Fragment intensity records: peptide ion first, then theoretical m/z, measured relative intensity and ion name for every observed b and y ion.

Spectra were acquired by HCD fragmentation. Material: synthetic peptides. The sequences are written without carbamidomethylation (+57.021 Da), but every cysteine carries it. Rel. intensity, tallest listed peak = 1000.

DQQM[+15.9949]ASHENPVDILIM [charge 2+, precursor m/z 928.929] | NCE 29
```
684.778=1000 (b12 2+)
741.320=283 (b13 2+)
1057.400=144 (b9)
797.862=106 (b14 2+)
627.264=95 (b11 2+)
263.142=70 (y2)
577.730=66 (b10 2+)
529.204=59 (b9 2+)
1368.548=43 (b12)
1253.521=24 (b11)
244.093=23 (b2)
519.187=18 (b4)
943.357=15 (b8)
1481.633=14 (b13)
372.151=14 (b3)
150.058=14 (y1)
376.226=12 (y3)
854.404=11 (b15 2+)
590.224=10 (b5)
814.315=8 (b7)
800.459=6 (y7)
```

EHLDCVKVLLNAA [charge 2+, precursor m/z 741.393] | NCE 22
```
696.869=1000 (b12 2+)
661.350=369 (b11 2+)
267.109=342 (b2)
1215.677=293 (y11)
275.135=254 (y3)
1207.650=237 (b10)
754.319=214 (b6)
380.193=210 (b3)
1102.593=205 (y10)
728.466=177 (y7)
388.219=171 (y4)
1094.566=148 (b9)
604.329=127 (b10 2+)
501.303=95 (y5)
676.871=95 (y12 2+)
987.566=92 (y9)
981.482=89 (b8)
495.220=80 (b4)
655.250=53 (b5)
600.372=50 (y6)
882.414=49 (b7)
827.535=41 (y8)
547.787=17 (b9 2+)
161.092=16 (y2)
```

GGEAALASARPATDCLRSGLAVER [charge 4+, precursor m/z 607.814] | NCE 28
```
644.002=1000 (y18 3+)
705.376=962 (y20 3+)
729.055=824 (y21 3+)
681.697=820 (y19 3+)
620.323=366 (y17 3+)
244.093=150 (b3)
772.896=134 (y14 2+)
386.167=108 (b5)
315.130=104 (b4)
772.069=95 (y22 3+)
591.313=90 (y16 3+)
580.814=88 (y10 2+)
115.050=79 (b2)
175.119=69 (y1)
638.327=57 (y11 2+)
724.370=51 (y13 2+)
728.357=38 (b9)
499.251=34 (b6)
570.288=22 (b7)
567.634=21 (y15 3+)
688.851=16 (y12 2+)
```

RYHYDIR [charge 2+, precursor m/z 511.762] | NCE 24
```
288.203=1000 (y2)
735.321=958 (b5)
175.119=35 (y1)
848.405=28 (b6)
866.416=15 (y6)
433.711=8 (y6 2+)
703.352=6 (y5)
368.164=5 (b5 2+)
```

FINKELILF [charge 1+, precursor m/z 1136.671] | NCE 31
```
745.424=1000 (b6)
858.508=764 (b7)
632.340=710 (b5)
503.298=301 (b4)
375.203=270 (b3)
971.592=228 (b8)
261.160=204 (b2)
762.476=62 (y6)
```

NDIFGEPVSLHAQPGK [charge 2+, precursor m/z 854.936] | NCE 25
```
1033.579=1000 (y10)
343.161=549 (b3)
1219.643=429 (y12)
301.187=424 (y3)
1366.711=392 (y13)
1408.686=285 (b13)
683.859=272 (y13 2+)
230.077=254 (b2)
740.401=190 (y14 2+)
676.294=188 (b6)
837.458=131 (y8)
637.342=109 (y6)
490.230=88 (b4)
1162.621=77 (y11)
517.293=71 (y10 2+)
500.283=66 (y5)
610.325=62 (y12 2+)
547.251=54 (b5)
1280.627=51 (b12)
1209.590=43 (b11)
429.246=40 (y4)
872.415=36 (b8)
750.426=26 (y7)
797.915=25 (y15 2+)
936.526=22 (y9)
147.113=17 (y1)
1072.531=17 (b10)
204.134=16 (y2)
1479.795=14 (y14)
581.814=8 (y11 2+)
419.233=7 (y8 2+)
959.447=7 (b9)
```

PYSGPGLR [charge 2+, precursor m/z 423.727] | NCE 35
```
586.331=1000 (y6)
749.394=667 (y7)
175.119=218 (y1)
499.299=196 (y5)
261.123=148 (b2)
442.277=90 (y4)
348.155=26 (b3)
221.642=19 (y4 2+)
```

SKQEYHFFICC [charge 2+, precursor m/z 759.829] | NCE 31
```
339.079=1000 (y2)
1180.579=331 (b9)
179.048=323 (y1)
1067.495=222 (b8)
216.134=170 (b2)
920.426=164 (b7)
773.358=155 (b6)
534.251=108 (b8 2+)
452.163=96 (y3)
883.359=86 (y6)
590.793=64 (b9 2+)
670.808=61 (b10 2+)
344.193=59 (b3)
1340.609=59 (b10)
1303.523=57 (y9)
1046.422=52 (y7)
460.717=51 (b7 2+)
1175.465=43 (y8)
473.235=36 (b4)
636.299=35 (b5)
387.182=33 (b6 2+)
746.300=32 (y5)
599.232=28 (y4)
716.313=9 (y10 2+)
```